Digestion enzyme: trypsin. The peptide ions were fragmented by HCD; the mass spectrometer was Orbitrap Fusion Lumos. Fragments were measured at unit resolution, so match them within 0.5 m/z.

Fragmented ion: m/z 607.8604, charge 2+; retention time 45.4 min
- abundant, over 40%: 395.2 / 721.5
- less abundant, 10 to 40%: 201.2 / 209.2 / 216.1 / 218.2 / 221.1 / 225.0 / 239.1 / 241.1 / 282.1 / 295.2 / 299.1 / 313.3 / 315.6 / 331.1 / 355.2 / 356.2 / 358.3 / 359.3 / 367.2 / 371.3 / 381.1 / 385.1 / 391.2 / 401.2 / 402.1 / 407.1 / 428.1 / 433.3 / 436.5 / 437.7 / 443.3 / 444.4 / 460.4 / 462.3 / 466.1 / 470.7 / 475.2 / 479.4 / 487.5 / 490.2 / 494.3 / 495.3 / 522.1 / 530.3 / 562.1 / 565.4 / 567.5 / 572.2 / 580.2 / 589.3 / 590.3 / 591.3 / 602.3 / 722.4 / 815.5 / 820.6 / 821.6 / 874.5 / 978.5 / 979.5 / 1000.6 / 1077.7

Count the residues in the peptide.
Its length is 11 residues.

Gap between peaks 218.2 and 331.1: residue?
They sit 112.9 apart, and that matches leucine or isoleucine (L/I) (residue mass 113.1).

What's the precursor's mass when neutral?
In daltons, 1213.706, from (m/z − 1.00728) × 2.

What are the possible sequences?
[Gln->pyro-Glu]-QGILVLNYLAK
Conf.: firm, 99%
Also possible: n/a

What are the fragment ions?
218.2 y2; 331.1 y3; 721.5 y6; 820.6 y7; 282.1 b3; 395.2 b4; 313.3 y3-H2O; 589.3 b6-H2O; 979.5 b9-H2O; 367.2 a4; 494.3 y4 or b5; 590.3 b6-NH3 or y5-H2O; 722.4 y6 M+1; 821.6 y7 M+1

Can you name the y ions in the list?
y2, y3, y6 and y7.

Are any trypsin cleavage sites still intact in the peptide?
No missed sites.

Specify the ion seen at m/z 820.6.
m/z 820.6 corresponds to y7, i.e. the last 7 residues (VLNYLAK), charge 1+.